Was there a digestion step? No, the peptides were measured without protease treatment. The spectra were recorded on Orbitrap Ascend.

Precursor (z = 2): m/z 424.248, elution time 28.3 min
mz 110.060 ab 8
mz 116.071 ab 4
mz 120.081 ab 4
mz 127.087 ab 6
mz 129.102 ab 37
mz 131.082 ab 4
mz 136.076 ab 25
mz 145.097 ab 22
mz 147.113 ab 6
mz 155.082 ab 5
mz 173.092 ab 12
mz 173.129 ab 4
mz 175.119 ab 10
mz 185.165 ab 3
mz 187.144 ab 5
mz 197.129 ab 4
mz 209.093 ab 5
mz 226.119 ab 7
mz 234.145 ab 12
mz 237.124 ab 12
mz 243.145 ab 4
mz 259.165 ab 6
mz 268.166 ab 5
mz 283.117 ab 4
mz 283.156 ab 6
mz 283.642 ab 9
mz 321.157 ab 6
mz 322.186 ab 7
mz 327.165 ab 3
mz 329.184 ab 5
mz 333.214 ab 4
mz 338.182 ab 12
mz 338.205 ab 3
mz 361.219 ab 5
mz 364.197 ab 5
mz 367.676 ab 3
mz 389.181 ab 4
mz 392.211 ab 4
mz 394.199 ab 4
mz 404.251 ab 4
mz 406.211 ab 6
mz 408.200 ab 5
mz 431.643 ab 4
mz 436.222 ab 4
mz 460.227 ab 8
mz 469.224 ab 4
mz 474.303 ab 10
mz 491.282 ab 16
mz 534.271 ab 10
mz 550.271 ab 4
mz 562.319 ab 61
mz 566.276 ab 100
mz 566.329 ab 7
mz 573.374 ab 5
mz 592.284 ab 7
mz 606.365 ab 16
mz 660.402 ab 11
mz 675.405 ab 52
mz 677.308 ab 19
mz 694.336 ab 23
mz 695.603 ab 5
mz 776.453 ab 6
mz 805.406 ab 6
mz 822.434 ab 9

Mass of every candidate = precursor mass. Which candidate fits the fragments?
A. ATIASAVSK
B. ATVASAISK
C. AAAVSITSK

A, peptide ATIASAVSK. Matched ions (b and y): 10 for A, 6 for B and 3 for C.

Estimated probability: 99%
Annotated peaks:
mz,ion
562.32,y6
675.41,y7
129.10,y1-H2O
145.10,a2
491.28,y5
234.15,y2
173.09,b2
776.45,y8
147.11,y1
155.08,b2-H2O
329.18,ASAV internal
268.17,b3-H2O
404.25,y4
333.21,y3
338.21,y7++
Likely also present: ATYNKQPMYR [z=3] - y1 175.12, y2 338.18, y3 469.22, y4 566.28, y5 694.34, y6 822.43